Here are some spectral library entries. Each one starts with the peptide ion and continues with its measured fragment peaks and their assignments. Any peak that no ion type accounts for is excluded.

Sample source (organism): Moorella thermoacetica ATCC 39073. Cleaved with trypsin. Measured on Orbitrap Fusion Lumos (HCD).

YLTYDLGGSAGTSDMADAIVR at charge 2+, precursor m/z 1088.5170
(136.076, 26) [imm(Y)]
(175.119, 17) [y1]
(215.139, 5) [internal-LT]
(237.123, 14) [internal-TY-CO]
(249.160, 34) [a2]
(265.118, 9) [internal-TY]
(274.188, 8) [y2]
(277.155, 28) [b2]
(279.097, 7) [internal-YD]
(360.192, 21) [b3-H2O]
(378.202, 15) [b3]
(380.145, 30) [internal-TYD]
(387.272, 6) [y3]
(392.183, 6) [internal-YDL]
(458.309, 54) [y4]
(493.229, 9) [internal-LTYD]
(573.336, 8) [y5]
(638.281, 9) [b5-H2O]
(644.375, 7) [y6]
(656.291, 7) [b5]
(775.414, 37) [y7]
(890.444, 8) [y8]
(977.474, 18) [y9]
(1078.521, 13) [y10]
(1135.541, 50) [y11]
(1206.579, 33) [y12]
(1293.610, 25) [y13]
(1350.631, 39) [y14]
(1389.641, 10) [y15-H2O]
(1407.652, 100) [y15]
(1520.738, 31) [y16]
(1635.764, 26) [y17]
(1798.822, 7) [y18]
Confidence: secure

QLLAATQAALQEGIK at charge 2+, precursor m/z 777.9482
(129.103, 78) [y1-H2O]
(130.086, 39) [y1-NH3]
(147.113, 47) [y1]
(173.093, 46) [internal-AT]
(214.155, 100) [a2]
(224.139, 37) [b2-H2O]
(242.150, 84) [b2]
(317.220, 33) [y3]
(338.208, 77) [b3-NH3]
(355.235, 71) [b3]
(409.246, 40) [b4-NH3]
(446.260, 37) [y4]
(556.313, 24) [y5-H2O]
(557.293, 26) [y5-NH3]
(574.319, 33) [y5]
(687.407, 44) [y6]
(758.442, 61) [y7]
(829.479, 81) [y8]
(957.530, 42) [y9]
(1058.584, 85) [y10]
(1092.613, 24) [b11-NH3]
(1129.625, 80) [y11]
(1200.661, 92) [y12]
(1313.743, 63) [y13]
Confidence: secure